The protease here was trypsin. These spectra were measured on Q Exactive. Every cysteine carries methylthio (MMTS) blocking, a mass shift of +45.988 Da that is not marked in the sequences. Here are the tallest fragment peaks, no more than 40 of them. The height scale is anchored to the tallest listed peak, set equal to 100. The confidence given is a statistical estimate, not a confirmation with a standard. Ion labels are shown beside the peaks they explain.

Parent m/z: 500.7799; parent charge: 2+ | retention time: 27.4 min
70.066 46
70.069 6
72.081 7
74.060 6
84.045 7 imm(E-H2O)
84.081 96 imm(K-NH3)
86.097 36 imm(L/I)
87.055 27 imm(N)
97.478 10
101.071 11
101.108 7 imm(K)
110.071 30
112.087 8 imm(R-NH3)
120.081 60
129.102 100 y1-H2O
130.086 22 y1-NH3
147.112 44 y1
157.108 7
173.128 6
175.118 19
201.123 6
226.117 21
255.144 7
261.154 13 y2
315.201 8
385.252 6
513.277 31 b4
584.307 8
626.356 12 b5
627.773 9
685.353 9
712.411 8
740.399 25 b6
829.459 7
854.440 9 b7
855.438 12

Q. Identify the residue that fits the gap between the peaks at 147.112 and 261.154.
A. Subtraction gives 114.042, which matches the residue mass of asparagine (N) (114.043).

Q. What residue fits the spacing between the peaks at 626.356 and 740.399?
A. The distance between the peaks is 114.043, which fits the residue mass of asparagine (N), 114.043.

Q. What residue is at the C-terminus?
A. Residue: lysine (K).

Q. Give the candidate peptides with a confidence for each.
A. RINELNNK
Confidence: very high

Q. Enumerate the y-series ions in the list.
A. y1 and y2.